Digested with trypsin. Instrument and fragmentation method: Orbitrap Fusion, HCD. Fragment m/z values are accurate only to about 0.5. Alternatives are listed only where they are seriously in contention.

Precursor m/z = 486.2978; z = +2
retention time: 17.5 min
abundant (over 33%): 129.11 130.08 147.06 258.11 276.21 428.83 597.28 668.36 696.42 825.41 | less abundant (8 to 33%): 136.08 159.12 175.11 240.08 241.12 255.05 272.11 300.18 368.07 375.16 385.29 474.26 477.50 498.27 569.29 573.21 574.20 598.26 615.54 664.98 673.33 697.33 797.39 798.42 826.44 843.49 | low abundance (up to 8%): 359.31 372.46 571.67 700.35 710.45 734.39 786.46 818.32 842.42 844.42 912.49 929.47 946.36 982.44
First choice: DRLIVVEK [confident]
Modifications: none
Mass error: -0.1 ppm
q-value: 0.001
Termini: one end was not made by the enzyme
Order not shown by the fragments: none
Assignments: 129.11 = y1-H2O; 147.06 = y1; 255.05 = b2-NH3; 258.11 = y2-H2O; 272.11 = b2; 276.21 = y2; 368.07 = b3-NH3; 375.16 = y3; 385.29 = b3; 428.83 = y7^2; 474.26 = y4; 477.50 = precursor-H2O^2; 498.27 = b4; 569.29 = y5-H2O or a5; 597.28 = b5; 598.26 = b5+i; 696.42 = b6; 697.33 = b6+i; 700.35 = y6; 825.41 = b7; 826.44 = b7+i